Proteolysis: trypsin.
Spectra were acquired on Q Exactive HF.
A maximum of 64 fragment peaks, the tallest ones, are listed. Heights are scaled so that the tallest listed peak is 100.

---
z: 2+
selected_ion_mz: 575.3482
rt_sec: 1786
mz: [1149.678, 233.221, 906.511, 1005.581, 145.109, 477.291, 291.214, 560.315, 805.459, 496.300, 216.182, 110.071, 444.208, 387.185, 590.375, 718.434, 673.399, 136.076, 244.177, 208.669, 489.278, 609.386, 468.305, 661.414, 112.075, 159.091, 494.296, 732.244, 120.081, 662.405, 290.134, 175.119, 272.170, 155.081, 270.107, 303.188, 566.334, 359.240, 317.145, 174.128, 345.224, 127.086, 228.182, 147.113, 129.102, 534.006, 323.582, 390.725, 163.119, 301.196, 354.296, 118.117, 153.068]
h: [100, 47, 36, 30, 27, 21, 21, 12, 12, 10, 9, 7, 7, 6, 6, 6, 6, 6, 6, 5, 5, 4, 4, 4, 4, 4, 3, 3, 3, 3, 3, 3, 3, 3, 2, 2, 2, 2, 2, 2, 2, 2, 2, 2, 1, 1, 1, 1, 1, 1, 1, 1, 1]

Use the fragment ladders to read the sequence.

The precursor's neutral mass is 1148.682 Da, given m/z 575.3482 and charge 2+.

The y ladder begins at 19.018 (water plus a proton) and is read from the C-terminus:
y1 291.214: +272.196 = K(+144.10)
y2 477.291: +186.077 = W
y3 590.375: +113.084 = L/I
y4 661.414: +71.039 = A
y5 718.434: +57.020 = G
y6 805.459: +87.025 = S
y7 906.511: +101.052 = T
The last y ion falls 243.18 short of MH+, which corresponds to V with the terminal +144.10

Stepping through the b ions from the N-terminus, beginning from a proton (1.007):
b1 244.177: +243.170 = V with the terminal +144.10
b2 345.224: +101.047 = T
b4 489.278: +144.054 = tentatively G + S, order unknown
b5 560.315: +71.037 = A
b6 673.399: +113.084 = L/I
The gap from the last b ion to the whole peptide (MH+, less water) is 458.28, which corresponds to tentatively K(+144.10) + W, order unknown

The matched peptide reads [iTRAQ4plex]-VTSGALWK[iTRAQ4plex] and has a calculated mass of 1148.680 Da. These steps cannot tell L from I.

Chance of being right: 99%
Interpreted peaks: 1149.68 [parent], 906.51 [y7], 145.11 [cleaved tag], 477.29 [y2], 291.21 [y1], 560.32 [b5], 805.46 [y6], 216.18 [a1], 590.38 [y3], 718.43 [y5], 673.40 [b6], 244.18 [b1], 489.28 [b4], 661.41 [y4], 159.09 [imm. W], 566.33 [parent-H2O(2+)], 317.15 [int. TSGA], 345.22 [b2]